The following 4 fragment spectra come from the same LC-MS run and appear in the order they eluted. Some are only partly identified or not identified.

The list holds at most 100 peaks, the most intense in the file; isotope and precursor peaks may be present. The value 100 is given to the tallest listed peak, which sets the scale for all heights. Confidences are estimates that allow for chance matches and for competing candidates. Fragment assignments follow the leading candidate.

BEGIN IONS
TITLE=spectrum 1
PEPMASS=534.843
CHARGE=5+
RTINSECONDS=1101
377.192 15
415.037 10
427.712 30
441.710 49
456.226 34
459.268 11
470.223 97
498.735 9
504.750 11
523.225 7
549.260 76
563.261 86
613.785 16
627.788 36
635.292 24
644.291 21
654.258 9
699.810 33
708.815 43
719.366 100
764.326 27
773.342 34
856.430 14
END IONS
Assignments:
719.366 y5
470.223 b10++
563.261 b11++
441.710 b9++
708.815 y11++
627.788 b12++
773.342 y12++
699.810 y11-H2O++
764.326 y12-H2O++
635.292 y10-H2O++
644.291 y10++
377.192 b8++
856.430 y6
Peptide call: (+27.99)-RRPGGGSGEGWEEESTNHPYHFR
P(correct): 30%

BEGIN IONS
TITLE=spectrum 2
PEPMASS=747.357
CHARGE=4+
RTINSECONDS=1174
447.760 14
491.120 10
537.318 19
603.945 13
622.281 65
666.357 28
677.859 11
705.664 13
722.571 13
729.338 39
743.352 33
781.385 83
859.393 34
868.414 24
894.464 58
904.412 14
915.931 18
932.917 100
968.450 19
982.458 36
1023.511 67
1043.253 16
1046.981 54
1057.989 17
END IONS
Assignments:
932.917 b19++
781.385 y6
1023.511 y8
622.281 b19+++
894.464 y7
1046.981 b21++
982.458 b20++
666.357 y5
868.414 y24+++
537.318 y4
1057.989 y19++
904.412 b18++
705.664 y19+++
Peptide call: (+27.99)-KGGLSTGDKPGGEHAEEEGVEIDESKFR
P(correct): 30%

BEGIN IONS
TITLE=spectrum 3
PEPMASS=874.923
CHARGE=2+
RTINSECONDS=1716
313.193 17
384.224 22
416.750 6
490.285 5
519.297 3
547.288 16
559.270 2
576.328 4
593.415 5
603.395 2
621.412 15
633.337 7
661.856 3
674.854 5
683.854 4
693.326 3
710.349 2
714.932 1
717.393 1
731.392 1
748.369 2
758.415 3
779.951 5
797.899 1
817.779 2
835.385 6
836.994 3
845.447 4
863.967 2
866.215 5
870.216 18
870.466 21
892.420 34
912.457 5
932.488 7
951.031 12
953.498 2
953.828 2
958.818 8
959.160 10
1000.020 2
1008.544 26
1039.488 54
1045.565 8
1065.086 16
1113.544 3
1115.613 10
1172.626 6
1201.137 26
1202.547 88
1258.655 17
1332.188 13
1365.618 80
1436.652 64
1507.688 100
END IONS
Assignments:
1507.688 y13
1202.547 y10
1365.618 y11
1436.652 y12
1039.488 y9
892.420 y8
384.224 b4
313.193 b3
547.288 b5
835.385 y7
490.285 y4
710.349 b6
748.369 y6
Peptide call: (+57.02)-ALAAYYFGSEEAMIR
P(correct): 70%

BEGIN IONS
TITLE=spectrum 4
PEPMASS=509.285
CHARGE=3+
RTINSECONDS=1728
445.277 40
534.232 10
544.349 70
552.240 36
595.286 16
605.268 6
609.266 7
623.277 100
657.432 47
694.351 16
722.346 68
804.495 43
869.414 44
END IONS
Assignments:
623.277 b6
544.349 y5
722.346 b7
657.432 y6
869.414 b8
804.495 y7
445.277 y4
552.240 b5
694.351 a7
595.286 a6
534.232 b5-H2O
605.268 b6-H2O
Peptide call: HLDADAVFIVLQGK
P(correct): 90%
Backbone bonds with an ion: 6 of 13
Order not fixed by the main ion series: H1-D5, L11-K14

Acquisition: Material from Arabidopsis thaliana was analysed. Experimental condition: material: rosette leaf, StrepTactin affinity eluate. Proteolysis: trypsin. The data come from Q Exactive.